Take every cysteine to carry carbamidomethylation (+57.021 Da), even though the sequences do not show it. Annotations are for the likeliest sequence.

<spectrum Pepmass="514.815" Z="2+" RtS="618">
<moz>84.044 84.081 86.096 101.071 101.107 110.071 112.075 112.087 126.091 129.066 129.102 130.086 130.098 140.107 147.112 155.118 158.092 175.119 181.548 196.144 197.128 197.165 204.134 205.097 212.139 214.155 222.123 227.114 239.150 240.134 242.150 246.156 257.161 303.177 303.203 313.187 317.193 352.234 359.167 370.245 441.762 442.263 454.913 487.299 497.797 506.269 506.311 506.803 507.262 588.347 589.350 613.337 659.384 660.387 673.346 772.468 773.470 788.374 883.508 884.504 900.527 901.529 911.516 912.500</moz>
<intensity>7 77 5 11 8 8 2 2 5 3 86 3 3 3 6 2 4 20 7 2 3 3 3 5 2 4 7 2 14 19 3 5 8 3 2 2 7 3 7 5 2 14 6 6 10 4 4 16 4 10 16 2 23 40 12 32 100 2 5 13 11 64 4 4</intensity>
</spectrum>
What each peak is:
- imm(K-NH3), 84.081
- y_6, 772.468
- y_5, 659.384
- y_1, 175.119
- b_3-NH3, 240.134
- b_3-H2O, 239.150
- y_8, 900.527
- imm(Q), 101.071
- b_3, 257.161
- a_1, 101.107
- imm(Q-NH3), 84.044
- y_8-NH3, 883.508
- b_4, 370.245
- imm(L/I), 86.096
- y_1-NH3, 158.092
- internal-GAI, 242.150
- b_4-H2O, 352.234
- y_2, 303.177
- imm(R-NH3), 112.087
- y_8-H2O^2+, 441.762
Leading candidate: KGAIIDKQR (highly likely)
Share of listed intensity explained: 34%
Cleavages seen: 5 of 8
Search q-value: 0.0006
Protein: Uracil-DNA glycosylase (ung, Q8X444)
Measured neutral mass: 1027.615 Da
Residues whose order the peaks leave open: G2-A3, I5-K7

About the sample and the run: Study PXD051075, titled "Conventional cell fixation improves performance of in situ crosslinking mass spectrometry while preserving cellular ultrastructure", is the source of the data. Species listed for the study: Escherichia coli and Homo sapiens. Sample details: strain: A549; material: cells; treatment: no fixation; dose: 1 mM labeling reagent; time: 30 min labeling; medium: Ham's F-12K with 10% FBS. Cleaved with trypsin. MS instrument: Orbitrap Eclipse | fragmentation: HCD.